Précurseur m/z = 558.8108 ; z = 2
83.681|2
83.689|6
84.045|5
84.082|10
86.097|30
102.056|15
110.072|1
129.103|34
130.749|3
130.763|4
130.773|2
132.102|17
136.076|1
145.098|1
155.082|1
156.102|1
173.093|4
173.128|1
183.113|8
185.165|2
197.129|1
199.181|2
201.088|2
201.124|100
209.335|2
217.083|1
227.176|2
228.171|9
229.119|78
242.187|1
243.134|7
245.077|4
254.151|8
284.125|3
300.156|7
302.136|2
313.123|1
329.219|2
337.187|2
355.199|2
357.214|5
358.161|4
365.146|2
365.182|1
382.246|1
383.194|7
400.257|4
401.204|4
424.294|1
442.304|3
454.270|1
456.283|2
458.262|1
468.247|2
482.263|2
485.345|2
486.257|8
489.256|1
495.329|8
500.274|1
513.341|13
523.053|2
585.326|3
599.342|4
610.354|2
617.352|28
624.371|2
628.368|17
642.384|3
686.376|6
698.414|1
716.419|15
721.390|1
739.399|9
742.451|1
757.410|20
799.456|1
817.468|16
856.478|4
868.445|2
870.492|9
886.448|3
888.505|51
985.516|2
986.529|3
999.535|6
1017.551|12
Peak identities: 132.102 -> y1, 489.256 -> y4, 617.352 -> y5, 716.419 -> y6, 817.468 -> y7, 888.505 -> y8, 1017.551 -> y9, 229.119 -> b2, 300.156 -> b3, 401.204 -> b4, 500.274 -> b5, 628.368 -> b6, 856.478 -> b8, 985.516 -> b9, 243.134 -> y2-H2O, 358.161 -> y3-H2O, 599.342 -> y5-H2O, 698.414 -> y6-H2O, 799.456 -> y7-H2O, 870.492 -> y8-H2O, 999.535 -> y9-H2O, 383.194 -> b4-H2O, 482.263 -> b5-H2O, 610.354 -> b6-H2O, 201.124 -> a2, 145.098 -> int(AT-CO), 155.082 -> int(AT-H2O), 173.093 -> int(AT), 201.088 -> int(EA), 217.083 -> int(DE-CO), 228.171 -> int(VK), 242.187 -> int(KL), 245.077 -> int(DE), 284.125 -> int(EAT-H2O), 302.136 -> int(EAT), 329.219 -> int(TVK), 357.214 -> int(KLD), 400.257 -> int(ATVK), 442.304 -> int(TVKL), 456.283 -> int(VKLD), 486.257 -> int(KLDE), 84.045 -> immonium E-H2O, 84.082 -> immonium K-NH3, 86.097 -> immonium L/I, 102.056 -> immonium E
Candidates:
* VEATVKLDEL [99%]
PTMs: none | Elemental formula: C49H85N11O18 | Precursor error: -0.3 ppm | Cleavages seen: 8 of 9 | Source protein: SH3 domain-binding protein 5 (SH3BP5, O60239) | Protein positions: 78-87 | Taxon: Homo sapiens | Precursor neutral mass: 1115.607 Da

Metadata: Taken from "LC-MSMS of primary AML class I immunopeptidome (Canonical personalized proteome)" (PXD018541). The sample under study is from Homo sapiens. The sample: material: leukemic blasts; clinical group: acute myeloid leukemia; extract: MHC class I peptides. The peptides under study were measured in the absence of a protease digestion step. Mass spectrometer used: Q Exactive HF.